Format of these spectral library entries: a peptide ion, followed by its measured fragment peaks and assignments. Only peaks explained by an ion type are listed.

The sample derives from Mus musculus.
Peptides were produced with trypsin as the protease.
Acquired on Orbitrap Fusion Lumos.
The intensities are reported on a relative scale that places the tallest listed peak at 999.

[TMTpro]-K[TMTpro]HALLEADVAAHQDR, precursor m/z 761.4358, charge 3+
110.072 719 H immonium
175.120 671 y1+
209.105 192 int. HA
266.124 156 int. HQ
305.216 188 intact tag
369.265 175 b1++
437.796 459 b2++
473.311 697 b3++
529.853 259 b4++
650.921 257 b6++
697.340 385 y6+
743.954 335 b8++
796.410 999 y7+
911.443 294 y8+
982.488 288 y9+
1111.519 413 y10+
1224.593 385 y11+
1337.701 463 y12+
1408.743 271 y13+
1545.763 184 y14+
Reliability: high, 99%